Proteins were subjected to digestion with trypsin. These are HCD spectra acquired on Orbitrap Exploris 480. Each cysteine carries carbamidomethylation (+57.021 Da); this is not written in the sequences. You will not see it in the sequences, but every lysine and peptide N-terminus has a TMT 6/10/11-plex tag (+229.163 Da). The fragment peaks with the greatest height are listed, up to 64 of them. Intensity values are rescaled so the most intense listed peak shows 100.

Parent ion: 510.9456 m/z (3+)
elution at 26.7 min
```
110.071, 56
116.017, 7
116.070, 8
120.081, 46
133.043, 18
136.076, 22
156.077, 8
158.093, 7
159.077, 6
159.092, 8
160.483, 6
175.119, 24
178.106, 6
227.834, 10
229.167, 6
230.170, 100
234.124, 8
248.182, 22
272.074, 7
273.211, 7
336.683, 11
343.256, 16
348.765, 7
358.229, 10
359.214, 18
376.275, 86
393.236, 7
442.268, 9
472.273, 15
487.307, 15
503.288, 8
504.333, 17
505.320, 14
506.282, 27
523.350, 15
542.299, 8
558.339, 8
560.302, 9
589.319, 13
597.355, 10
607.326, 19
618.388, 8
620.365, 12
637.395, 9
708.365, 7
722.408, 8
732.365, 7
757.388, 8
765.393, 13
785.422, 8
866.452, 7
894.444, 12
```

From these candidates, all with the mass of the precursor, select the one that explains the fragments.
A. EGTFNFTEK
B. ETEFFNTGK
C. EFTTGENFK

Answer: C
Count of matched b and y ions: 3 for A, 2 for B and 9 for C.

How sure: 99%
Ions assigned: 376.275: y1 | 523.350: y2 | 637.395: y3 | 359.214: b1 | 506.282: b2 | 607.326: b3 | 708.365: b4 | 765.393: b5 | 894.444: b6 | 620.365: y3-NH3 | 589.319: b3-H2O | 866.452: a6 | 120.081: immonium F | 230.170: tag ion